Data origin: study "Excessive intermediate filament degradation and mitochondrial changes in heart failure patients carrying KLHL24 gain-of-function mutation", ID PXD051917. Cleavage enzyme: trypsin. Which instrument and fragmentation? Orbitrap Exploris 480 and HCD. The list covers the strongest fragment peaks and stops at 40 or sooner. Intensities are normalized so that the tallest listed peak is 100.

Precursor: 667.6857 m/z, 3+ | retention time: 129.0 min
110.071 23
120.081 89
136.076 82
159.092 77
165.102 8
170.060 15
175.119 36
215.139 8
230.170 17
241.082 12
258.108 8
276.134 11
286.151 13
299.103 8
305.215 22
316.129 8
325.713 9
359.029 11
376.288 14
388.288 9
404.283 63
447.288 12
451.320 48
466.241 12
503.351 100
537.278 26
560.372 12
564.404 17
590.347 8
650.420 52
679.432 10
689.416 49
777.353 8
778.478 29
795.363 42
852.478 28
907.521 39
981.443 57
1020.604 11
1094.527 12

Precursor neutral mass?
It comes to 2000.035 Da, via (m/z − 1.00728) × 3.

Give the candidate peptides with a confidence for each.
[TMTpro]-VVFQEIWEEAYQR 99%

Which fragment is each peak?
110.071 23 ?
120.081 89 immonium F
136.076 82 immonium Y
159.092 77 immonium W
165.102 8 ?
170.060 15 ?
175.119 36 y1+
215.139 8 ?
230.170 17 ?
241.082 12 ?
258.108 8 internal QE
276.134 11 internal FQ
286.151 13 y2-NH3+
299.103 8 ?
305.215 22 tag ion
316.129 8 internal WE
325.713 9 ?
359.029 11 ?
376.288 14 a1+
388.288 9 ?
404.283 63 b1+
447.288 12 ?
451.320 48 ?
466.241 12 y3+
503.351 100 b2+
537.278 26 y4+
560.372 12 ?
564.404 17 ?
590.347 8 ?
650.420 52 b3+
679.432 10 ?
689.416 49 ?
777.353 8 y6-H2O+
778.478 29 b4+
795.363 42 y6+
852.478 28 ?
907.521 39 b5+
981.443 57 y7+
1020.604 11 b6+
1094.527 12 y8+

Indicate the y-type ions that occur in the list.
y1, y3, y4, y6, y7 and y8.

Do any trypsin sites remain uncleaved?
Zero missed sites.

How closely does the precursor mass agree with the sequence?
From the calculated m/z, 667.6849, an error of +1.2 ppm follows.

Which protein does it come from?
RING finger protein 207 (RNF207, Q6ZRF8), residues 490 to 502.